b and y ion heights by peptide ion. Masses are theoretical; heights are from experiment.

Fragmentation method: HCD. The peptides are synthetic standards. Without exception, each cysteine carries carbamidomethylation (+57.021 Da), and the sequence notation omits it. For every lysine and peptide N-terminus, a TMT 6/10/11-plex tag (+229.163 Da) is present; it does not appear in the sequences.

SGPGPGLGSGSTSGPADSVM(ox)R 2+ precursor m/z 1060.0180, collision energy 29
> 175.119;26 <y1>
> 317.202;39 <b1>
> 322.154;3 <y2>
> 374.224;37 <b2>
> 421.223;3 <y3>
> 471.276;6 <b3>
> 508.255;89 <y4>
> 528.298;38 <b4>
> 623.282;4 <y5>
> 625.351;3 <b5>
> 682.372;18 <b6>
> 791.372;6 <y7>
> 795.456;46 <b7>
> 824.883;3 <y18++>
> 848.393;7 <y8>
> 852.478;14 <b8>
> 873.410;19 <y19++>
> 901.921;17 <y20++>
> 935.425;7 <y9>
> 939.510;16 <b9>
> 996.531;10 <b10>
> 1083.563;15 <b11>
> 1123.505;3 <y11>
> 1180.526;9 <y12>
> 1184.611;16 <b12>
> 1267.558;6 <y13>
> 1271.643;21 <b13>
> 1324.580;24 <y14>
> 1328.664;18 <b14>
> 1425.717;2 <b15>
> 1437.664;3 <y15>
> 1494.685;3 <y16>
> 1496.754;11 <b16>
> 1591.738;10 <y17>
> 1611.781;100 <b17>
> 1648.760;4 <y18>
> 1698.813;6 <b18>
> 1745.812;8 <y19>
> 1797.882;8 <b19>
> 1802.834;7 <y20>
> 1944.917;3 <b20>

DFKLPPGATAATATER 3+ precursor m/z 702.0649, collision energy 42
> 175.119;63 <y1>
> 304.162;5 <y2>
> 345.197;56 <b1>
> 405.209;6 <y3>
> 425.265;100 <b3++>
> 476.246;10 <y4>
> 481.807;75 <b4++>
> 492.266;24 <b2>
> 523.267;6 <y11++>
> 530.334;18 <b5++>
> 571.794;11 <y12++>
> 577.294;10 <y5>
> 607.371;16 <b7++>
> 642.889;15 <b8++>
> 648.331;13 <y6>
> 693.413;28 <b9++>
> 719.368;17 <y7>
> 728.932;9 <b10++>
> 764.450;6 <b11++>
> 820.416;12 <y8>
> 849.523;23 <b3>
> 880.499;2 <y15++>
> 891.453;7 <y9>
> 948.474;22 <y10>
> 962.608;11 <b4>
> 1045.527;32 <y11>
> 1142.580;41 <y12>
> 1255.664;4 <y13>

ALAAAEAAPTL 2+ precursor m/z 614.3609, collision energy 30
> 132.102;1 <y1>
> 233.150;17 <y2>
> 301.207;3 <b1>
> 330.202;100 <y3>
> 401.239;6 <y4>
> 485.328;9 <b3>
> 556.366;19 <b4>
> 627.403;23 <b5>
> 756.445;37 <b6>
> 827.482;69 <b7>
> 898.520;95 <b8>

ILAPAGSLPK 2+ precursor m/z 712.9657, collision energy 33
> 343.254;64 <b1>
> 376.276;4 <y1>
> 449.782;5 <y7++>
> 456.338;60 <b2>
> 473.328;81 <y2>
> 485.300;2 <y8++>
> 527.375;100 <b3>
> 586.413;8 <y3>
> 673.445;4 <y4>
> 695.465;8 <b5>
> 730.466;10 <y5>
> 752.487;2 <b6>
> 801.503;6 <y6>
> 839.519;12 <b7>
> 898.556;86 <y7>
> 952.603;16 <b8>
> 969.593;24 <y8>
> 1082.677;21 <y9>

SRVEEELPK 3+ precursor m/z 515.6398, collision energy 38
> 237.168;45 <y2++>
> 286.690;2 <b3++>
> 293.710;1 <y3++>
> 317.202;12 <b1>
> 351.211;22 <b4++>
> 376.276;28 <y1>
> 415.732;23 <b5++>
> 473.328;100 <y2>
> 480.253;66 <b6++>
> 536.808;16 <y7++>
> 585.322;4 <b8++>
> 586.413;7 <y3>
> 701.414;2 <b4>
> 715.455;3 <y4>
> 830.457;2 <b5>
> 844.498;2 <y5>
> 959.500;11 <b6>
> 1072.609;5 <y7>

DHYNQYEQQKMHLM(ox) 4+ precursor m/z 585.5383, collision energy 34
> 166.053;15 <y1>
> 241.632;18 <b2++>
> 279.137;16 <y2>
> 323.163;11 <b3++>
> 345.197;42 <b1>
> 380.185;41 <b4++>
> 416.196;9 <y3>
> 444.214;35 <b5++>
> 452.751;3 <y5++>
> 482.256;100 <b2>
> 516.780;1 <y6++>
> 525.746;7 <b6++>
> 547.237;3 <y4>
> 580.810;4 <y7++>
> 590.267;9 <b7++>
> 598.305;10 <b10+++>
> 645.319;19 <b3>
> 654.296;4 <b8++>
> 718.326;2 <b9++>
> 726.862;7 <y9++>
> 759.362;10 <b4>
> 790.892;3 <y10++>
> 847.913;3 <y11++>
> 887.421;3 <b5>
> 896.955;1 <b10++>
> 904.495;1 <y5>
> 1050.484;1 <b6>
> 1179.527;1 <b7>

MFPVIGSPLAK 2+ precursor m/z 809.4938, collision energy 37
> 361.211;100 <b1>
> 376.276;35 <y1>
> 447.313;23 <y2>
> 508.279;83 <b2>
> 555.858;3 <y9++>
> 560.397;3 <y3>
> 605.332;10 <b3>
> 629.392;2 <y10++>
> 657.450;58 <y4>
> 704.400;31 <b4>
> 744.482;16 <y5>
> 801.503;44 <y6>
> 817.484;14 <b5>
> 874.506;9 <b6>
> 914.587;19 <y7>
> 961.538;9 <b7>
> 1013.656;6 <y8>
> 1110.708;34 <y9>
> 1171.675;3 <b9>
> 1242.712;1 <b10>
> 1257.777;7 <y10>